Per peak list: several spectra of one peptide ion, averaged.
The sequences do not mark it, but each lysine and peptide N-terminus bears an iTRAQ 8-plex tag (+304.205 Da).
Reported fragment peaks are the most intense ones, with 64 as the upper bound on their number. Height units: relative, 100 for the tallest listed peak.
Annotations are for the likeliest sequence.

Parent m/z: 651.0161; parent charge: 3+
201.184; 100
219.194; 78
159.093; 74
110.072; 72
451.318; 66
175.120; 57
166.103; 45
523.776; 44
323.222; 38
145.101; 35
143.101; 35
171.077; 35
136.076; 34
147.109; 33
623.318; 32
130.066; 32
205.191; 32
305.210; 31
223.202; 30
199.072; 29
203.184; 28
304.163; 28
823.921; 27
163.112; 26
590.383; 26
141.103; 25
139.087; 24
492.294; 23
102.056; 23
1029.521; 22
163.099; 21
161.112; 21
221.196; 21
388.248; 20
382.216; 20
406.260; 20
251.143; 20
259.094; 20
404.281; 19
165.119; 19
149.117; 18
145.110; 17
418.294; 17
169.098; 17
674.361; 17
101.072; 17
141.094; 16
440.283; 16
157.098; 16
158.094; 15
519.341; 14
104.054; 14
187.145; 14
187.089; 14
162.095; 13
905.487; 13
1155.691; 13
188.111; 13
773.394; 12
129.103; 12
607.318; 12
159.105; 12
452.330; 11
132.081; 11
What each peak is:
175.120,y1
492.294,y4
607.318,y5
304.163,y5^2
382.216,y6^2
523.776,y9^2
773.394,y13^2
406.260,b1
519.341,b2
590.383,b3
905.487,b5
158.094,y1-17
1029.521,y9-17
102.056,E immonium
159.093,W immonium
305.210,whole tag
What it could be:
1) TIAWEPADRDFIGR [very strong]
PTMs: only the fixed ones
Formula: C81[13C]7H135N24[15N]O25
Intensity explained: 25%
Cleavages seen: 8 of 13
Source protein: Aminomethyltransferase (gcvT, P27248)
Position in protein: 254-267
Taxon: Escherichia coli

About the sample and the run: This one is from Escherichia coli. Precursor fragmentation: HCD.